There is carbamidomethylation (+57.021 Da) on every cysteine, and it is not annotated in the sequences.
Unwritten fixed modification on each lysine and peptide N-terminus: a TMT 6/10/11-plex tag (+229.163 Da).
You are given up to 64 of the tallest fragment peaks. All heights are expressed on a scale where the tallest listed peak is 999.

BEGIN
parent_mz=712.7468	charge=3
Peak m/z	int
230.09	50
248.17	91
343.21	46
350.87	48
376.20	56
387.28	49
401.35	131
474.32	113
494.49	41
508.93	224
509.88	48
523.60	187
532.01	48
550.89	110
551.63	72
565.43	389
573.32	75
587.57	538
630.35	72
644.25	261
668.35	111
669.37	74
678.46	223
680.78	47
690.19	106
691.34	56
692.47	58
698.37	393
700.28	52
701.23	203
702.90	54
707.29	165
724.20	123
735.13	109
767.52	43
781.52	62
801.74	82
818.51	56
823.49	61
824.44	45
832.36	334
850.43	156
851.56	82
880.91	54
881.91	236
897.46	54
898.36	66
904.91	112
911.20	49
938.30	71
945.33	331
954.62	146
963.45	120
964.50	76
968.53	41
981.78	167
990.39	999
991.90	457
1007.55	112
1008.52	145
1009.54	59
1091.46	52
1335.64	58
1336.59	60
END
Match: LKTPFQLCSEVLSR
Confidence: near certain
Modifications: only the fixed ones | Molecular formula: C90[13C]8H164N22[15N]2O26S | Calculated mass: 2135.2178 Da | Precursor mass error: +0.3 ppm | Matched intensity: 38% | Bonds covered: 12 of 13 | Order not fixed by the main ion series: P4-F5
Matched peaks:
474.32  y4
690.19  y6
850.43  y7
963.45  y8
1091.46  y9
1335.64  y11
668.35  y11(2+)
897.46  y13(2+)
343.21  b1
350.87  b2(2+)
801.74  b3
401.35  b3(2+)
523.60  b5(2+)
587.57  b6(2+)
644.25  b7(2+)
724.20  b8(2+)
767.52  b9(2+)
832.36  b10(2+)
881.91  b11(2+)
938.30  b12(2+)
981.78  b13(2+)
691.34  y6 13C
851.56  y7 13C
964.50  y8 13C
1336.59  y11 13C

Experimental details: Sample origin: Saccharomyces cerevisiae. Recorded for this sample: run type: fraction series; method: TMT 2-plex, multinotch SPS-MS3, Orbitrap Fusion; fraction: super-fraction 8. Fragment tolerance: 0.5 m/z.